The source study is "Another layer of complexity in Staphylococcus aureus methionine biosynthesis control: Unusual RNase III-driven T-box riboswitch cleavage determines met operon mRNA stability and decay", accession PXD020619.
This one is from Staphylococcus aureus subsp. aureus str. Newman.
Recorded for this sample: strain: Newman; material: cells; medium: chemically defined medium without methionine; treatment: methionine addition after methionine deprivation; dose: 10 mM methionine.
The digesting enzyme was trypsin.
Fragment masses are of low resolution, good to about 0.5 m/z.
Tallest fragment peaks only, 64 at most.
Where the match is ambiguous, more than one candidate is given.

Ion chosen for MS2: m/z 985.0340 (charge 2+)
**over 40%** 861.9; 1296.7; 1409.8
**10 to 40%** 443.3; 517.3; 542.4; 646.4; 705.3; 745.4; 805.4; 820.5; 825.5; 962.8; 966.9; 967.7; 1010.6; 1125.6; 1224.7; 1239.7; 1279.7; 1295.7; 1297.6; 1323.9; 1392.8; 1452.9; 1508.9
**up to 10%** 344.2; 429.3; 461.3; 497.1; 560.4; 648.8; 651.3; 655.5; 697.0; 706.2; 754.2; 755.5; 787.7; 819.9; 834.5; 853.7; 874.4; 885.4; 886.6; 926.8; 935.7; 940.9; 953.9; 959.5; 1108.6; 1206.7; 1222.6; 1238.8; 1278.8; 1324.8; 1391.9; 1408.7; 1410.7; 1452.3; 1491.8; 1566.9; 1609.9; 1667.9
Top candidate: VFLTVLGNDK(+8)EVENTFK(+8)
Est. probability: 0.99
Mass error: -0.2 ppm | Explained intensity: 74% | Backbone bonds with an ion: 15 of 16 | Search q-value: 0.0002 | Protein match: Ribosome-binding factor A (rbfA, A6QGG9) | Residues: 49-65 | Observed mass: 1968.053 Da | Stretches of unproven order: F16-K17
Peak labels:
| m/z | ion |
|---|---|
| 443.3 | b4-H2O |
| 461.3 | b4 |
| 517.3 | y4 |
| 542.4 | b5-H2O |
| 560.4 | b5 |
| 646.4 | y5 |
| 655.5 | b6-H2O |
| 705.3 | y12^2 |
| 745.4 | y6 |
| 805.4 | y14^2 |
| 834.5 | b15^2 |
| 861.9 | y15^2 |
| 874.4 | y7 |
| 935.7 | y16^2 |
| 959.5 | b9 |
| 1010.6 | y8 |
| 1108.6 | y9-NH3 |
| 1125.6 | y9 |
| 1206.7 | b11-H2O |
| 1222.6 | y10-NH3 |
| 1224.7 | b11 |
| 1239.7 | y10 |
| 1278.8 | y11-H2O |
| 1279.7 | y11-NH3 |
| 1296.7 | y11 |
| 1297.6 | y11 isotope |
| 1323.9 | b12 |
| 1324.8 | b12 isotope |
| 1392.8 | y12-NH3 |
| 1409.8 | y12 |
| 1410.7 | y12 isotope |
| 1452.9 | b13 |
| 1491.8 | y13-NH3 |
| 1508.9 | y13 |
| 1566.9 | b14 |
| 1609.9 | y14 |
| 1667.9 | b15 |